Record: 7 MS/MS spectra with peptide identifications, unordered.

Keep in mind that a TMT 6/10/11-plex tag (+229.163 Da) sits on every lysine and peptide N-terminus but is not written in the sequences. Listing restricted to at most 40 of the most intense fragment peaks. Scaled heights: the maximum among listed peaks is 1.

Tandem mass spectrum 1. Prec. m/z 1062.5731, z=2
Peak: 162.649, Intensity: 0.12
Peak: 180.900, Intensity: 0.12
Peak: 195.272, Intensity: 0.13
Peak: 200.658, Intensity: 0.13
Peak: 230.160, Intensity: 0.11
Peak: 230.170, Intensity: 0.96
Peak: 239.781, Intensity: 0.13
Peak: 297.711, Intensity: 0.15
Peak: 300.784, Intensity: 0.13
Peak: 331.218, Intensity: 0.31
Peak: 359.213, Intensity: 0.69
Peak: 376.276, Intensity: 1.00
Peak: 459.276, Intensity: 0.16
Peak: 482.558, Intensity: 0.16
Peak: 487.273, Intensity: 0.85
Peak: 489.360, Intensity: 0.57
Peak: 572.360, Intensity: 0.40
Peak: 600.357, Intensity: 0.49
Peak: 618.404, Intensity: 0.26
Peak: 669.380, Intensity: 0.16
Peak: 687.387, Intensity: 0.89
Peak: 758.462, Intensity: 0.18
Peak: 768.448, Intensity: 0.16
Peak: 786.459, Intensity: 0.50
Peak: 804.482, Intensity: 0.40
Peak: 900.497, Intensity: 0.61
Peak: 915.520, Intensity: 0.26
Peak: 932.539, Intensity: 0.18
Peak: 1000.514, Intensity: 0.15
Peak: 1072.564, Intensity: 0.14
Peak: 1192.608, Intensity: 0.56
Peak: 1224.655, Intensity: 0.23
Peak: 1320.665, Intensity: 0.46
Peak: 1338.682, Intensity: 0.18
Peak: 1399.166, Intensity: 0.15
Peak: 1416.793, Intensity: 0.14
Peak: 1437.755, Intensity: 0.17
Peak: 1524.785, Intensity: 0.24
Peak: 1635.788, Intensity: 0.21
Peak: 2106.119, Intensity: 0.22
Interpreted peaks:
230.170 cleaved tag
331.218 a1
359.213 b1
376.276 y1
459.276 a2
487.273 b2
489.360 y2
572.360 a3
600.357 b3
618.404 y3
669.380 b4-H2O
687.387 b4
758.462 a5
768.448 b5-H2O
786.459 b5
804.482 y4
900.497 b6
915.520 y5-NH3
932.539 y5
1192.608 b8
1224.655 y7
1320.665 b9
1338.682 y8
1437.755 y9
1524.785 y10
1635.788 b11
Proposed peptide: EQLSVNYEQWELK - high
Formula: C91[13C]8H152N20[15N]2O29
Matched intensity: 85%

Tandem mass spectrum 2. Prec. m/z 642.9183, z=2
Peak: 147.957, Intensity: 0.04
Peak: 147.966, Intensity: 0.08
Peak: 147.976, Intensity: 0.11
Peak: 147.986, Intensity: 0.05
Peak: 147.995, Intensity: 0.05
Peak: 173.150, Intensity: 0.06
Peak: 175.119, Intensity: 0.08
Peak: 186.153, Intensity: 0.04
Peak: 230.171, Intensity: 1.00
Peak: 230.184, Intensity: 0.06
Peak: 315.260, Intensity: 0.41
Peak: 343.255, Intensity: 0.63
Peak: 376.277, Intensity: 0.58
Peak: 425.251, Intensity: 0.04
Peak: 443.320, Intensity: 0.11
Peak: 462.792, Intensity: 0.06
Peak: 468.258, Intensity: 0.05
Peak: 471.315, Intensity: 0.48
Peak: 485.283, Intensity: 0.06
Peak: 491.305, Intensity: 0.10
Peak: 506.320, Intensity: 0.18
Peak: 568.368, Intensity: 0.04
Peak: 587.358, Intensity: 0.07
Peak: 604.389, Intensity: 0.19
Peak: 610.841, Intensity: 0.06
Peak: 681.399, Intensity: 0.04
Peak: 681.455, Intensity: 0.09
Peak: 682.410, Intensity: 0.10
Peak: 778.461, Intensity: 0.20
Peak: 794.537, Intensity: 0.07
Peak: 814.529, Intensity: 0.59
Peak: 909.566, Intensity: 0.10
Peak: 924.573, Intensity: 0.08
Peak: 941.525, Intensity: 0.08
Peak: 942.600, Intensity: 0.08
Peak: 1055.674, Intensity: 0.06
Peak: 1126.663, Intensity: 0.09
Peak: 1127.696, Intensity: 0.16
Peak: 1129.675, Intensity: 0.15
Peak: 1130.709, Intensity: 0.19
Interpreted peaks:
230.171 cleaved tag
315.260 a1
343.255 b1
376.277 y1
443.320 a2
462.792 y6-H2O++
471.315 b2
491.305 y2
568.368 b3
587.358 y3-NH3
604.389 y3
681.455 b4
794.537 b5
814.529 y5
909.566 b6
924.573 y6-H2O
Proposed peptide: IQPILDK - high
Formula: C54[13C]8H107N11[15N]2O15
Matched intensity: 69%

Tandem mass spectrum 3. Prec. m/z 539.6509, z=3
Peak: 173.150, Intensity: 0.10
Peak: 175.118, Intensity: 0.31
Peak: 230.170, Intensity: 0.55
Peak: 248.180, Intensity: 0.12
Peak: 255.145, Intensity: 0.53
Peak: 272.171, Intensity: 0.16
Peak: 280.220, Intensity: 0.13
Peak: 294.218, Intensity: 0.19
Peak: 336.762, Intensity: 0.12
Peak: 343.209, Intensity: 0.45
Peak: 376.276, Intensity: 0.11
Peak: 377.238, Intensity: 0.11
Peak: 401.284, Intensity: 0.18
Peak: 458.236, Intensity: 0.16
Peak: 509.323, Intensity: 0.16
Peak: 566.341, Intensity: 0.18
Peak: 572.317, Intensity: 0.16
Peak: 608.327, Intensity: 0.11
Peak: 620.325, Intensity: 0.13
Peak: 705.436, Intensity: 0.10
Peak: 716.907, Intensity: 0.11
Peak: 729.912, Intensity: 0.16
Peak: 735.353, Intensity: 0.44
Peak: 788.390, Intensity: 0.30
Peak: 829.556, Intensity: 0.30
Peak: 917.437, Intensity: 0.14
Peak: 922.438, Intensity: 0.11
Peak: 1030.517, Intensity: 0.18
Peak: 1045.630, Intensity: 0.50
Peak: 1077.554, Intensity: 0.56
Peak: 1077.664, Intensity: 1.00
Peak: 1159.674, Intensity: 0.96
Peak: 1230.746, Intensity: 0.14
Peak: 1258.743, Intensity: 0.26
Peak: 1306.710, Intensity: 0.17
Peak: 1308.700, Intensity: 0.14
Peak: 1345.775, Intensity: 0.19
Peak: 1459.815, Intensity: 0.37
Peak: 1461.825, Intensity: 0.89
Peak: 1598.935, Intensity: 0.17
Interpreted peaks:
175.118 y1
230.170 cleaved tag
255.145 y2-NH3
272.171 y2
294.218 b1++
572.317 y5
788.390 y7
829.556 b3
917.437 y8
1030.517 y9
1045.630 b5
1159.674 b6
1230.746 a7
1258.743 b7
1345.775 b8
Proposed peptide: KLESENVSPR - high
Formula: C64[13C]8H123N17[15N]2O22
Matched intensity: 44%

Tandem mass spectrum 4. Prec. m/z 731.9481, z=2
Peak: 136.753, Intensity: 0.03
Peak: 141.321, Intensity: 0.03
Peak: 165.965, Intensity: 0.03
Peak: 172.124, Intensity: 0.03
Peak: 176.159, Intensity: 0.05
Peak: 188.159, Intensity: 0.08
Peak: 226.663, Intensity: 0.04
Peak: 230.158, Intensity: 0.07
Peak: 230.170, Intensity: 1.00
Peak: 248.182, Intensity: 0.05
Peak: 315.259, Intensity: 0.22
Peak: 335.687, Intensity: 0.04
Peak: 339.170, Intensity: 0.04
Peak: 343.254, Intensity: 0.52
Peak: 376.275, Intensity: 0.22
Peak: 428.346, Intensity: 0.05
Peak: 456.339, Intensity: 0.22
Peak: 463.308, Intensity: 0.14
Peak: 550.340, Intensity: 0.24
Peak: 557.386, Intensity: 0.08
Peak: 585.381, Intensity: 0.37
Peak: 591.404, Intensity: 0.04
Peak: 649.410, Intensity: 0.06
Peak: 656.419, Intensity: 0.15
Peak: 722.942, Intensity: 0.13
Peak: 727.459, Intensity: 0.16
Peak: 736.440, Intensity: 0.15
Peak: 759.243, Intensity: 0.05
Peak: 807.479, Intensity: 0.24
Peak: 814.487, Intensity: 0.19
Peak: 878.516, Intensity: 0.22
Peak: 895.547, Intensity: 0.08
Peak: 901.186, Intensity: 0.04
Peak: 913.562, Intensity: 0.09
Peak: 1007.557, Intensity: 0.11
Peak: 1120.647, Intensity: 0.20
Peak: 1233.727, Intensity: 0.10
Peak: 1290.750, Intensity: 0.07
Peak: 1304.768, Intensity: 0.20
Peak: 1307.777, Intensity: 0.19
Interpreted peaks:
230.170 cleaved tag
315.259 a1
343.254 b1
376.275 y1
428.346 a2
456.339 b2
463.308 y2
550.340 y3
557.386 a3
585.381 b3
649.410 y4
656.419 b4
722.942 precursor-H2O++
727.459 b5
736.440 y5
807.479 y6
814.487 b6
878.516 y7
895.547 b7-H2O
913.562 b7
1007.557 y8
1120.647 y9
Proposed peptide: LLEAASVSSK - high
Formula: C59[13C]8H117N13[15N]2O20
Matched intensity: 80%

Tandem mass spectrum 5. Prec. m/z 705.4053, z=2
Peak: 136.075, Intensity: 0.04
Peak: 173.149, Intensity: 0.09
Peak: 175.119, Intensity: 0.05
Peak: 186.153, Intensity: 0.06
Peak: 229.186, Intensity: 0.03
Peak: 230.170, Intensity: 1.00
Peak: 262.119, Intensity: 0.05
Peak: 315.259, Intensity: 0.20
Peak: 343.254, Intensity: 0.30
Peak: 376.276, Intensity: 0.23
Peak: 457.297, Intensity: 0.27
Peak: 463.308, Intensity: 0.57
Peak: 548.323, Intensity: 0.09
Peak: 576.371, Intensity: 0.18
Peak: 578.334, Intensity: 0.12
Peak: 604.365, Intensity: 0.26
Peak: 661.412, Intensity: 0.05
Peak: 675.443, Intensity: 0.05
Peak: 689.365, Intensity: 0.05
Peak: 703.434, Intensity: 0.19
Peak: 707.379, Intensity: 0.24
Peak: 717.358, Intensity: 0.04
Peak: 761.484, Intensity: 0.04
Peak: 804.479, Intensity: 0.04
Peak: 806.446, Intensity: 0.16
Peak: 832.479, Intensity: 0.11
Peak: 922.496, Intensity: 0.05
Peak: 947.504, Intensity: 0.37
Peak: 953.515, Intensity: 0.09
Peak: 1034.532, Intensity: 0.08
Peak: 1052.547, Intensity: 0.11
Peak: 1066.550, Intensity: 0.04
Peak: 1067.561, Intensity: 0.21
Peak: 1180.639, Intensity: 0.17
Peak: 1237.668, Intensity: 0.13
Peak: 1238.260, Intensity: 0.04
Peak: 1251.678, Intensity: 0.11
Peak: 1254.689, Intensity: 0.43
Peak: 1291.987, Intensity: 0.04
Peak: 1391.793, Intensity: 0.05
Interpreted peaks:
230.170 cleaved tag
262.119 internal NF
315.259 a1
343.254 b1
376.276 y1
457.297 b2
463.308 y2
576.371 a3
578.334 y3
604.365 b3
675.443 a4
689.365 y4-H2O
703.434 b4
707.379 y4
804.479 a5
806.446 y5
832.479 b5
947.504 b6
953.515 y6
1034.532 b7
1067.561 y7
Proposed peptide: LNFVEDSK - high
Formula: C58[13C]8H106N12[15N]2O19
Matched intensity: 74%

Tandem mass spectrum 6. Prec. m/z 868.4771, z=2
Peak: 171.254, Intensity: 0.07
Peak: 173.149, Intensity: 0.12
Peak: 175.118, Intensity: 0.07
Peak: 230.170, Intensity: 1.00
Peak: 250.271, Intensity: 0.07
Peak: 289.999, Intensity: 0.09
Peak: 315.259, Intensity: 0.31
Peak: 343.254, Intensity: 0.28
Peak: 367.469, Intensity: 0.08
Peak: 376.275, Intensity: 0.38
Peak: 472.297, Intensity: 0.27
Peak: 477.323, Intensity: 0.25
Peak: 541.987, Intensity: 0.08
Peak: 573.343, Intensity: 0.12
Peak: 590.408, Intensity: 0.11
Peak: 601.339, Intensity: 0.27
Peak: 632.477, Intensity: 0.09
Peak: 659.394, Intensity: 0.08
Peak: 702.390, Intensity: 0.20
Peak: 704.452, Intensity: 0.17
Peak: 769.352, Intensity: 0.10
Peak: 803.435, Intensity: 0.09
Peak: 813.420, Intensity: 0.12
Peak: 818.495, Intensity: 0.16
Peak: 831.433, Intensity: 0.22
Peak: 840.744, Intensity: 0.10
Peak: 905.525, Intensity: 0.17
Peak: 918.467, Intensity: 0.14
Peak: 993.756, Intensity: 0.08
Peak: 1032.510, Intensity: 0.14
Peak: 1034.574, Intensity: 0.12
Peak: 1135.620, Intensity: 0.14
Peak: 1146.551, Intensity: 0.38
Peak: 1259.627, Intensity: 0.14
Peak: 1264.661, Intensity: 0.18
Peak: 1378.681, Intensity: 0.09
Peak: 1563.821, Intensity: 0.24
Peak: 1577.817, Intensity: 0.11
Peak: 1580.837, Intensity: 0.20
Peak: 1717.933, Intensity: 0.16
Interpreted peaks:
230.170 cleaved tag
315.259 a1
343.254 b1
376.275 y1
472.297 b2
477.323 y2
573.343 a3
590.408 y3
601.339 b3
702.390 b4
704.452 y4
803.435 a5
813.420 b5-H2O
818.495 y5
831.433 b5
905.525 y6
918.467 b6
1032.510 b7
1034.574 y7
1135.620 y8
1146.551 b8
1259.627 b9
1264.661 y9
Proposed peptide: LEETESNNLTK - high
Formula: C68[13C]8H128N16[15N]2O27
Matched intensity: 74%

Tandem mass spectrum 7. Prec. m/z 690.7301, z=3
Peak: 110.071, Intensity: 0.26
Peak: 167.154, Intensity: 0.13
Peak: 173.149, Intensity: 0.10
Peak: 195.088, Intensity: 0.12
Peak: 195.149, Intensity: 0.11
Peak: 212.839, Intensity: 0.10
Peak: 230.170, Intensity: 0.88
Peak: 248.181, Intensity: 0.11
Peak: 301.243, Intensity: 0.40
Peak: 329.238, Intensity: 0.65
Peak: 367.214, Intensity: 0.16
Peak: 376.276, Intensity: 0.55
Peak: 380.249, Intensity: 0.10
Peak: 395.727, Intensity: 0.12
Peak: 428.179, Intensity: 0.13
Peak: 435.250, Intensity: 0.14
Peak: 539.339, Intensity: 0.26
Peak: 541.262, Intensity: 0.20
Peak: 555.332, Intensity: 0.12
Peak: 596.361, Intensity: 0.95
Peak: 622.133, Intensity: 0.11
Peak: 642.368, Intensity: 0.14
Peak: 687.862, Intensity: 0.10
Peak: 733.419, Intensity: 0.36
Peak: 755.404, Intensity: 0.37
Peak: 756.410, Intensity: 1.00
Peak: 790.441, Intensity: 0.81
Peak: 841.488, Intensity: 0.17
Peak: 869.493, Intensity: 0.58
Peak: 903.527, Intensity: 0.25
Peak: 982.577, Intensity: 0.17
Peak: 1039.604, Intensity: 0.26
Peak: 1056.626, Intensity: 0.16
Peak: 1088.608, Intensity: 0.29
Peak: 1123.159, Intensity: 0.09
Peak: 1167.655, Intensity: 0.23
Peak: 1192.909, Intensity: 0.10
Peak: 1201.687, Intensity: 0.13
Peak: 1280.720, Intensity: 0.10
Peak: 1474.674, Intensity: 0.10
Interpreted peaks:
110.071 imm(H)
195.088 internal GH
230.170 cleaved tag
301.243 a1
329.238 b1
367.214 y4++
376.276 y1
395.727 y5++
428.179 internal PESN
539.339 y2
541.262 internal PESNI
555.332 b3
596.361 y3
642.368 b4
733.419 y4
756.410 b5
790.441 y5
869.493 b6
903.527 y6
982.577 b7
1039.604 b8
1088.608 y8
1167.655 b9
1201.687 y9
Proposed peptide: VPESNILGQIGHGYK - high
Formula: C88[13C]8H154N22[15N]2O26
Matched intensity: 81%

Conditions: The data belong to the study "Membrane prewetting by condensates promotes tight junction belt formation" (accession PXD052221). Sample source (organism): Canis lupus familiaris. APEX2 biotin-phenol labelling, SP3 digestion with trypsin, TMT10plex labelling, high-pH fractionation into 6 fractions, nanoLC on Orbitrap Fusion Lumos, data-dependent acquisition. Proteolysis: trypsin. Acquisition was done on Orbitrap Fusion Lumos.